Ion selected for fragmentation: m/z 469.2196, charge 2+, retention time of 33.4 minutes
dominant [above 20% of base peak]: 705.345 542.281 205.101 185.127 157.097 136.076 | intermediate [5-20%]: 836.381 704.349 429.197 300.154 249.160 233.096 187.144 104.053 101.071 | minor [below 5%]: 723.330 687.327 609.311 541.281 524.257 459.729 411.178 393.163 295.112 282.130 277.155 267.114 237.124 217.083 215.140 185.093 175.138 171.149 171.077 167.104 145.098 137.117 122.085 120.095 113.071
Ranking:
- TMYLEDR[+10.0083] [0.99]
Monoisotopic mass: 936.4250 Da
Error: -0.4 ppm
Intensity explained: 68%
Bond coverage: 6 of 6
Explained peaks: 185.127 y_1+; 300.154 y_2+; 429.197 y_3+; 542.281 y_4+; 705.345 y_5+; 836.381 y_6+; 233.096 b_2+; 205.101 a_2+; 249.160 YL-CO internal; 267.114 MY-CO internal; 277.155 YL internal; 295.112 MY internal; 104.053 immonium M; 136.076 immonium Y

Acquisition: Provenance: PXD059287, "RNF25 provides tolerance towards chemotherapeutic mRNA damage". Origin (species): Homo sapiens. Recorded for this sample: strain: HAP1; material: cells; dose: 5 µM; time: 4 hours; extract: diGly (ubiquitin remnant) peptide enrichment. Digested with trypsin. Peptides were fragmented with HCD and the spectra were recorded on Q Exactive Plus.